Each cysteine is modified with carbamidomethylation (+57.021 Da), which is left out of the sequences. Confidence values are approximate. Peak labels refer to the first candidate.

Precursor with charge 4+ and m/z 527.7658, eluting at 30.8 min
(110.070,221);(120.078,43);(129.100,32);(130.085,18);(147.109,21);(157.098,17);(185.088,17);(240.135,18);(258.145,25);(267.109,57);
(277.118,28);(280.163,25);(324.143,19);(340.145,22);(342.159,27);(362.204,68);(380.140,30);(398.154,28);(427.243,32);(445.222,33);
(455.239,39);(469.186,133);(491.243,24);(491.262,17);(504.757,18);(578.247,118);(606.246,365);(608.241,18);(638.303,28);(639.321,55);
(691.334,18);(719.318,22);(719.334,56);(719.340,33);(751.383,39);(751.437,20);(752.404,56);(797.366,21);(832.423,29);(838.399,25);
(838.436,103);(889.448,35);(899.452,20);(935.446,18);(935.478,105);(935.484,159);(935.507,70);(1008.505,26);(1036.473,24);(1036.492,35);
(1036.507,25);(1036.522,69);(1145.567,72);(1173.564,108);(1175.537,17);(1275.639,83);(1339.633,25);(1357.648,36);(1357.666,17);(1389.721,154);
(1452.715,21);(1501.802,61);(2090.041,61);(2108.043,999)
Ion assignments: 110.070 is immonium H, 120.078 is immonium F, 130.085 is y(1)-NH3, 258.145 is y(2)-NH3, 267.109 is b(2), 277.118 is int. FE, 340.145 is int. MAH, 342.159 is int. GFH, 362.204 is y(3), 380.140 is b(3)-H2O, 398.154 is b(3), 445.222 is b(8)++, 455.239 is int. LGFH, 469.186 is b(4), 491.243 is y(4), 578.247 is a(5), 606.246 is b(5), 691.334 is a(6), 719.334 is b(6), 832.423 is b(7), 838.436 is y(7), 889.448 is b(8), 935.484 is y(8), 1008.505 is a(9), 1036.507 is b(9), 1145.567 is a(10), 1173.564 is b(10), 1339.633 is b(12)-H2O, 1357.648 is b(12), 1389.721 is y(12), 1452.715 is b(13)-H2O, 2108.043 is parent
Peptide call: HEMAHILGFHPSIFESQK
Conf.: 99%
PTMs: none; Chemical formula: C96H142N26O26S; Mass error: +1.5 ppm; Share of listed intensity explained: 74%; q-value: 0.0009; Measured neutral mass: 2107.034 Da

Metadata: This sample is of Schistosoma haematobium origin. Digestion was done with trypsin. Data acquired on TripleTOF 5600.